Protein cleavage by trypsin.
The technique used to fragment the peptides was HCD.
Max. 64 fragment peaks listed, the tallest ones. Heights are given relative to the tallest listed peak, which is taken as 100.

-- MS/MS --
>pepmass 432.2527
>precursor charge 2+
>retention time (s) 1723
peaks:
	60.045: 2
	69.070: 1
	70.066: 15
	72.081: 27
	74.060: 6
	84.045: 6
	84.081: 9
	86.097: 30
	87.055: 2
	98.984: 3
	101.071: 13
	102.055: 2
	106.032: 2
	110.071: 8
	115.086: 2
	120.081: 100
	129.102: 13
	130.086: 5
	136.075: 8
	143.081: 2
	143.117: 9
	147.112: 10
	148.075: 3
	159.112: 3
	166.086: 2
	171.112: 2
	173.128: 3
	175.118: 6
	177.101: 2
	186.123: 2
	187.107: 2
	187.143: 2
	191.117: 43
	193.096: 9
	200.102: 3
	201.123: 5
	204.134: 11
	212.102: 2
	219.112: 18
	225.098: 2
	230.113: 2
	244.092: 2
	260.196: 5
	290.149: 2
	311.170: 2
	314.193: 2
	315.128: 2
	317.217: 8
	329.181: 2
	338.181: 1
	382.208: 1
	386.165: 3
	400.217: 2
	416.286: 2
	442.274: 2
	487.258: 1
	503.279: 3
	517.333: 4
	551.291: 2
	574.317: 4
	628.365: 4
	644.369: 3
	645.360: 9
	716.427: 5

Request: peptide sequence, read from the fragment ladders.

The precursor at m/z 432.2527, charge 2+, has a neutral mass of 862.491 Da.

In the y series, reading runs from the C-terminus and begins at water plus a proton (19.018):
y1 147.112: +128.094 = K
y2 204.134: +57.022 = G
y3 317.217: +113.083 = L/I
y4 416.286: +99.069 = V
y5 517.333: +101.047 = T
y7 716.427: +199.094 = a gap, perhaps A + Q
Delta mass, final y ion to intact peptide (MH+): 147.07 = F

That gives F[gap 199.094]TVLGK; these steps do not settle the rest. Each L may be isoleucine.

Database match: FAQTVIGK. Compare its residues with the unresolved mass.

Gap 199.094 -> AQ (199.096)
Total: 862.491 Da calculated, 862.491 Da from the precursor.

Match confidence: 99%
Fragment ions: 72.081 (imm V); 74.060 (imm T); 84.045 (imm Q-17); 84.081 (imm K-17); 86.097 (imm L/I); 101.071 (imm Q); 120.081 (imm F); 129.102 (y1-18); 130.086 (y1-17); 143.117 (internal-IG-28); 147.112 (y1); 171.112 (internal-IG); 173.128 (internal-TV-28); 186.123 (y2-18); 187.107 (y2-17); 191.117 (a2); 200.102 (internal-AQ); 201.123 (internal-TV); 204.134 (y2); 212.102 (internal-QT-18); 219.112 (b2); 230.113 (internal-QT); 311.170 (internal-QTV-18); 314.193 (y6-18^2); 317.217 (y3); 329.181 (internal-QTV); 400.217 (internal-AQTV); 416.286 (y4); 517.333 (y5); 628.365 (y6-17); 716.427 (y7)